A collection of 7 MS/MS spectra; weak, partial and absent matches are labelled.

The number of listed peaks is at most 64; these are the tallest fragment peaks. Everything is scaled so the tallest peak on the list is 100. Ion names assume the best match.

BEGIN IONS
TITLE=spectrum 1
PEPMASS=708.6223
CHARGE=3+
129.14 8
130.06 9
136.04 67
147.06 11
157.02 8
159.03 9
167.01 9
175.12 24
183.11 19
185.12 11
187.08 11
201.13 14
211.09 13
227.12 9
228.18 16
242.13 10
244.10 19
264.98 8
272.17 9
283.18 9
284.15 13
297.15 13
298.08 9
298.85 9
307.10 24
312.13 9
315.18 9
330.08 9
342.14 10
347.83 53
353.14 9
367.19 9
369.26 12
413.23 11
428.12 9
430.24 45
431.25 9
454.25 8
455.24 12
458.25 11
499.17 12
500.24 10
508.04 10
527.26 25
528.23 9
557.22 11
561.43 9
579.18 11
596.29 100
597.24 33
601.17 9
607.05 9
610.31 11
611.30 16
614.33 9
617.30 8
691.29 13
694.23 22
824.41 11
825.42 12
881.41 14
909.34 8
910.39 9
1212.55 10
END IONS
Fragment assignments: y1-18 157.02, y1 175.12, b2-17 211.09, b2 228.18, b3-18 297.15, b3 315.18, y6^2 347.83, y4-17 or y7^2 413.23, y4 430.24, y4 iso1 431.25, y5-18 579.18, y6-98 596.29, y5 597.24, y6 694.23, y8-98 824.41, y7 825.42, y9-98 881.41
Best match: INSVS(+79.97)SQFSDGPMPS(+79.97)PSAR
Confidence: 35%
Not ruled out: INSVSSQFS(+79.97)DGPMPS(+79.97)PSAR 30%; INSVSS(+79.97)QFSDGPMPS(+79.97)PSAR 25%

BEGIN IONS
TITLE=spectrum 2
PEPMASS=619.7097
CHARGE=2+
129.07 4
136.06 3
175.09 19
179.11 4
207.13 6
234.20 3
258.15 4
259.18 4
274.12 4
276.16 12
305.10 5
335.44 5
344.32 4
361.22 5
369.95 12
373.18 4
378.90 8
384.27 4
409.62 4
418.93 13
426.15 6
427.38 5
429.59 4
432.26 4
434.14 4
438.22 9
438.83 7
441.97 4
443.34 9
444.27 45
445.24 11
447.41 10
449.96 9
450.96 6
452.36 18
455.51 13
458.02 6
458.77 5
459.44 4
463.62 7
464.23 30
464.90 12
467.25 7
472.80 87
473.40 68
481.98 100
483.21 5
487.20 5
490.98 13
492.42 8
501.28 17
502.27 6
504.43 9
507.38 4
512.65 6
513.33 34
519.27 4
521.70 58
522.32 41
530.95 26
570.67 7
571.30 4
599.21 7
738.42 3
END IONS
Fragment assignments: y1 175.09, b2-98 207.13, y2-18 258.15, y2-17 259.18, y2 276.16, b2 305.10, y7-98^2 418.93, y4-18 426.15, y4 444.27, y4 iso1 445.24, y5-98 513.33
Best match: S(+79.97)HS(+79.97)RS(+79.97)PATR
Confidence: 99%
Explained intensity: 18%
Order taken from the database: S1-H2, S3-S5, P6-A7

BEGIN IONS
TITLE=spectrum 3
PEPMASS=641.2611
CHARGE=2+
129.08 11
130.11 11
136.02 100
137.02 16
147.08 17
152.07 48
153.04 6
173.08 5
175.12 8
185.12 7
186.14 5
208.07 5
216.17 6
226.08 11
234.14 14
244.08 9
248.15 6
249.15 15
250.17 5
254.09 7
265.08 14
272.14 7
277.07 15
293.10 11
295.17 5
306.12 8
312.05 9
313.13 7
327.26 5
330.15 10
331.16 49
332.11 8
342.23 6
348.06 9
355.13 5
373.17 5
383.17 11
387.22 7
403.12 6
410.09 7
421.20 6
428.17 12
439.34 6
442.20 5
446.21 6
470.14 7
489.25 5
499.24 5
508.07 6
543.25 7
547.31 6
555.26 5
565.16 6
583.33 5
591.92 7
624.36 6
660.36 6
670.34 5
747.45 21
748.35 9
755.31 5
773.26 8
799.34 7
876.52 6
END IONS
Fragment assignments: y1-18 129.08, y1 147.08, y2-18 226.08, y2 244.08, b2 265.08, y5^2 331.16, b3-98 410.09, b3 508.07, y5 660.36, y6 773.26
Best match: S(+79.97)PY(+79.97)IKQC(+57.02)PK picked at isotope +1
Confidence: 95%
Explained intensity: 20%
Order taken from the database: S1-P2, K5-C7

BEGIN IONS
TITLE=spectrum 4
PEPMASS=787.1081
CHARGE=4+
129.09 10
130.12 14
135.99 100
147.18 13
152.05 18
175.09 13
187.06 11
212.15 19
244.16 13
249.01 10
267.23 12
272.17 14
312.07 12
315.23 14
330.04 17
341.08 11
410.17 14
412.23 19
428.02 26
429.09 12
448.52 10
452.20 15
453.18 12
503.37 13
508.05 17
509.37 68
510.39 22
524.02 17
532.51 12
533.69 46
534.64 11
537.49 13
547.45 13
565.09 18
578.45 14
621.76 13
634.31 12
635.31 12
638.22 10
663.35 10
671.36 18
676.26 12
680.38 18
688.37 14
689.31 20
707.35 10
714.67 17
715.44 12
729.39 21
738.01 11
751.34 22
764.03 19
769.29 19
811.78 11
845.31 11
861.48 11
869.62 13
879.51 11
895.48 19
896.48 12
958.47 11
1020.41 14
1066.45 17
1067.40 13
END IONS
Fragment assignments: no ion series assigned
Best match: unidentified

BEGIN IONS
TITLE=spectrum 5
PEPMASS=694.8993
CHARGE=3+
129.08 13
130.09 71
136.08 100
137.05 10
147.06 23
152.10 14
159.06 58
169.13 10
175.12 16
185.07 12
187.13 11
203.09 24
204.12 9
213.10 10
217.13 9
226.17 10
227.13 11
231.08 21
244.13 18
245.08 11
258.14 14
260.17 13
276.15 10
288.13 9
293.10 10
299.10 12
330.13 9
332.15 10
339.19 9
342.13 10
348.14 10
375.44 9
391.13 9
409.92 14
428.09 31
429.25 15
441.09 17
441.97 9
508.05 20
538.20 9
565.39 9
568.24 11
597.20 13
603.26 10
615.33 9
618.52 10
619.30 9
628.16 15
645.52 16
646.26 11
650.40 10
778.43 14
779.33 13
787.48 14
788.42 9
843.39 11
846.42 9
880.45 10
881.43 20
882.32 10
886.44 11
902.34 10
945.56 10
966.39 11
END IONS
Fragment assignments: no ion series assigned
Best match: unassigned

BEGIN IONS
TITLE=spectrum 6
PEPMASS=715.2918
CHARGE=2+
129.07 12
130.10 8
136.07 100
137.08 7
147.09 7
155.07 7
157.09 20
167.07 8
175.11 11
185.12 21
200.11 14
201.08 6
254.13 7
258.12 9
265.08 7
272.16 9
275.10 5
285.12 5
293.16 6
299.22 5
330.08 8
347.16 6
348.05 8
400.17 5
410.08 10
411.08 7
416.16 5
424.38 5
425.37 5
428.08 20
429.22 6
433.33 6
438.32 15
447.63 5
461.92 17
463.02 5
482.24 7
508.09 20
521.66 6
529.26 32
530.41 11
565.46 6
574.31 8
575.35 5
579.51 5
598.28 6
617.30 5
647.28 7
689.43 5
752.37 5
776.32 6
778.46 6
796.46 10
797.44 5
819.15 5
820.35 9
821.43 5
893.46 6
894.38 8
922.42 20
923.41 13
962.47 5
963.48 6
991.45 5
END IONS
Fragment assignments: a2 or y1-18 157.09, b2-18 167.07, y1 175.11, b2 185.12, b3-18 254.13, b3 272.16, b5-98 438.32, y9-98^2 482.24, a5 508.09, y5 529.26, y5 iso1 530.41, y6-98 598.28, y8-98 796.46, y8 894.38, y9-98 963.48
Best match: SPSPS(+79.97)PTS(+79.97)PGSLR
Confidence: 95%
Explained intensity: 30%
Order taken from the database: S1-P2, P4-S5, P6-S8, P9-L12

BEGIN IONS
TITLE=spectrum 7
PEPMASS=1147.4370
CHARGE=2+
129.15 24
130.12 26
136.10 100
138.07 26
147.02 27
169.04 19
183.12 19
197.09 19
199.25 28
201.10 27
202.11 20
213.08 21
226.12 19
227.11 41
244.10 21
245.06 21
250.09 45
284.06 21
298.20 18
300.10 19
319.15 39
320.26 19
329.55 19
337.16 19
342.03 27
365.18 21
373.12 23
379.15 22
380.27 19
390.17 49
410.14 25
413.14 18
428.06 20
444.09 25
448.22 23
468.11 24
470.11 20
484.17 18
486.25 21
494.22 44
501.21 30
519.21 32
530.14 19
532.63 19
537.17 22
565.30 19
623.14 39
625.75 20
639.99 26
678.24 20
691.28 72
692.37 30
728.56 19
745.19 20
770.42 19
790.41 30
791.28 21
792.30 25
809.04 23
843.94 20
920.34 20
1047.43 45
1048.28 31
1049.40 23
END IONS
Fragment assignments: no ion series assigned
Best match: unknown

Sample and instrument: Material from Mus musculus was analysed. Instrument for these spectra: Orbitrap Fusion Lumos. The fragment scans are low resolution (about ±0.5 m/z).